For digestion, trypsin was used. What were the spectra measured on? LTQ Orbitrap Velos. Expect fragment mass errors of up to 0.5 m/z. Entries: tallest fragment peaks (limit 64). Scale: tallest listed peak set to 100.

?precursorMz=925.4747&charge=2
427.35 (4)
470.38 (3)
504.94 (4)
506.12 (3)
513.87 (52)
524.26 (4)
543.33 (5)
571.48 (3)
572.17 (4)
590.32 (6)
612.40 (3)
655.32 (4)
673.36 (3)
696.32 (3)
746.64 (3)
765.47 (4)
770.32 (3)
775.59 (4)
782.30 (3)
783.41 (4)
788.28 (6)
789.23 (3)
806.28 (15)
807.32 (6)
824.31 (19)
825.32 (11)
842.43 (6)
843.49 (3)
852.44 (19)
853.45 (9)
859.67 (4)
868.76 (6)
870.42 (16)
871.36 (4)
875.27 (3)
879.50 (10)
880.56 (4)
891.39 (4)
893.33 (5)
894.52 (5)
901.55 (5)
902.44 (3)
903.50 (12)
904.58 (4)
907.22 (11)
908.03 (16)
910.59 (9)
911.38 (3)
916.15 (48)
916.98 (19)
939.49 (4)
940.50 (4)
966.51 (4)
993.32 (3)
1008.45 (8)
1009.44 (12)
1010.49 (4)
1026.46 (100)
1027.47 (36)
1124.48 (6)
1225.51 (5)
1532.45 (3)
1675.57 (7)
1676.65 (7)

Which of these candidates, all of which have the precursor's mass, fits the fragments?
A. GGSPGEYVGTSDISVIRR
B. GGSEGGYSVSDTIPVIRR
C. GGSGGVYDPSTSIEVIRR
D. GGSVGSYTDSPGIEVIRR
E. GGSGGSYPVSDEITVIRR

GGSVGSYTDSPGIEVIRR, listed as D. Per candidate, the matched b and y ions number 5 for A, 4 for B, 4 for C, 13 for D and 4 for E.

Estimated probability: 99%
Identified fragments: y9 = 1026.46, y9++ = 513.87, p-H2O++ = 916.15, y9 isotope = 1027.47, b9 = 824.31, b9-H2O = 806.28, y9-NH3 = 1009.44, b9 isotope = 825.32, b11 = 1008.45, b17 = 1675.57, b17 isotope = 1676.65, y7 = 842.43, b9-H2O isotope = 807.32, b7-H2O = 590.32, y10-NH3 = 1124.48, y4 = 543.33, b10-H2O = 893.33, y11-NH3 = 1225.51, y5-NH3 = 655.32, y8 = 939.49, y9-NH3 isotope = 1010.49, y7 isotope = 843.49, y10++ = 571.48